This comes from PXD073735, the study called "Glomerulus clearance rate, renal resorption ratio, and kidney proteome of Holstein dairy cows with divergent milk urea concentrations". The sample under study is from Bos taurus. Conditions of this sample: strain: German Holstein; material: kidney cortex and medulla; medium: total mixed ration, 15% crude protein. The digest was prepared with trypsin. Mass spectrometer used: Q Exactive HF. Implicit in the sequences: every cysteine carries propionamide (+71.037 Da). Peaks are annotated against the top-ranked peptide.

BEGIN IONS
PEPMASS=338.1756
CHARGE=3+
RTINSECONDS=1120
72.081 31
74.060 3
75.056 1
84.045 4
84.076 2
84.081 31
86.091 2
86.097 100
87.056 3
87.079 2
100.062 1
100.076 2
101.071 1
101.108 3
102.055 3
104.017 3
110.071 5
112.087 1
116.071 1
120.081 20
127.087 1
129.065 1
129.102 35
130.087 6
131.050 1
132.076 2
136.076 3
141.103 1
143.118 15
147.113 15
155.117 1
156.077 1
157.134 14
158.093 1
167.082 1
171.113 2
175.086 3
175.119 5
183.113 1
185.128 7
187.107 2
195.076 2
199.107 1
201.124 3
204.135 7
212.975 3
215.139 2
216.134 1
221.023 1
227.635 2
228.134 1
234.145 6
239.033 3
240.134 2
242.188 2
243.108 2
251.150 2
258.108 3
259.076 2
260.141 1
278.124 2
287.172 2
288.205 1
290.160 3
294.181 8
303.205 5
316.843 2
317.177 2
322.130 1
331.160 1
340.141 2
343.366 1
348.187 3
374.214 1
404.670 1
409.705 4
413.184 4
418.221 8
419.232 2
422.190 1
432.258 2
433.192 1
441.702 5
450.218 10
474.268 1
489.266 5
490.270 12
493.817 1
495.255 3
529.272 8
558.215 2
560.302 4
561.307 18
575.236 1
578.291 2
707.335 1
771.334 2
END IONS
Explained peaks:
- 74.06: y1++
- 84.05: imm(E-H2O)
- 84.08: imm(K-NH3)
- 86.10: imm(L/I)
- 87.06: imm(N)
- 101.11: imm(K)
- 102.06: imm(E)
- 120.08: imm(F)
- 129.10: y1-H2O
- 130.09: y1-NH3
- 147.11: y1
- 216.13: y2-H2O
- 234.15: y2
- 242.19: b2
- 316.84: p-CH4SO+++
- 317.18: p-CH4SO+++ 13C
- 331.16: y3-NH3
- 348.19: y3
- 418.22: y7-CH4SO++
- 441.70: y7-NH3++
- 450.22: y7++
- 495.26: y4
- 578.29: y5-CH4SO
- 707.34: y6-CH4SO
- 771.33: y6
Candidate: LKEM(+15.99)FNSK, 0.99
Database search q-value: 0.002
Measured neutral mass: 1011.505 Da
Stretches of unproven order: E3-M4